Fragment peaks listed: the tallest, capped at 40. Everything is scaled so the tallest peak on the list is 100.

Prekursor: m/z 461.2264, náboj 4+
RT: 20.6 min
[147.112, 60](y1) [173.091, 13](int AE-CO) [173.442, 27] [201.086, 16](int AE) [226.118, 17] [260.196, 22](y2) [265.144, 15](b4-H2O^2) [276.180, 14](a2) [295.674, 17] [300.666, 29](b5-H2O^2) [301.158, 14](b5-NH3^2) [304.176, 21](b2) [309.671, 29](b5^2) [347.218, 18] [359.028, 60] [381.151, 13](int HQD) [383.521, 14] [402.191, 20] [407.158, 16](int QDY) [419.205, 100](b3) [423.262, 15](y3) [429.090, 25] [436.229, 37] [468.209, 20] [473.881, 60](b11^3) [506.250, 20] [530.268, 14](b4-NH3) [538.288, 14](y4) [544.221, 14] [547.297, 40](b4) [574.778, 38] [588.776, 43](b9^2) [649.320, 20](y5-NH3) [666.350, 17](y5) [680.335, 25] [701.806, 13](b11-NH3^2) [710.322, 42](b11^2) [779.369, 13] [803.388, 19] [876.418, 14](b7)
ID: RFDKAEEYHQDYLK
Reliability: near certain
PTMs: none
Formula: C83H120N22O26
Precursor mass error: +1.1 ppm
Intensity explained: 63%
Cleavages seen: 10 of 13
Source protein: Multifunctional fusion protein (msrB, D5RDT2)
Location: 313-326
Measured neutral mass: 1840.876 Da

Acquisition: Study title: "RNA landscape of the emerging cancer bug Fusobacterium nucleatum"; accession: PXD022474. The specimen is from Fusobacterium nucleatum subsp. nucleatum ATCC 23726. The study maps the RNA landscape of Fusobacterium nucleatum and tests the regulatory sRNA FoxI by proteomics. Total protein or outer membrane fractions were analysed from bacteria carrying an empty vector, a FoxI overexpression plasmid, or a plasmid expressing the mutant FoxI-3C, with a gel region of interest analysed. Digestion was done with trypsin. Spectra were acquired by HCD fragmentation; the instrument was Orbitrap Fusion.